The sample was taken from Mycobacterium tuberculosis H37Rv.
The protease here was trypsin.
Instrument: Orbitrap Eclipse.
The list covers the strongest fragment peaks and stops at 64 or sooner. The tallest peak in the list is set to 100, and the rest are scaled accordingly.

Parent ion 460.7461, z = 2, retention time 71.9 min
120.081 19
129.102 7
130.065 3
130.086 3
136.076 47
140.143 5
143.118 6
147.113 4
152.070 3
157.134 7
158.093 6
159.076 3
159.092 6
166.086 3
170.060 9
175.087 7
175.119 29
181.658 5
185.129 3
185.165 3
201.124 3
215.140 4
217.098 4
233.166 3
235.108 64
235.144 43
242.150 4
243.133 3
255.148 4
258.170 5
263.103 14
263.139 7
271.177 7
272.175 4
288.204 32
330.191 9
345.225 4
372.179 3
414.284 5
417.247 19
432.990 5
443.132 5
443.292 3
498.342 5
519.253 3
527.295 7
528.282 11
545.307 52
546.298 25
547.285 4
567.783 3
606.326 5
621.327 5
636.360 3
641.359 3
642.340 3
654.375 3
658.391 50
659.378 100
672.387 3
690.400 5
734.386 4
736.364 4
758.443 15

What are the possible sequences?
1. DFIQEIR - fairly high

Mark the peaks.
- a2, 235.108
- y4, 545.307
- y5, 658.391
- y2, 288.204
- y1, 175.119
- y3, 417.247
- immonium F, 120.081
- b2, 263.103
- y4-NH3, 528.282
- y2-NH3, 271.177
- y4-H2O, 527.295
- y1-NH3, 158.093
- int. EI-CO, 215.140
- int. IQ, 242.150
- y5-NH3, 641.359
- int. EI, 243.133

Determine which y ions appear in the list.
y1, y2, y3, y4 and y5.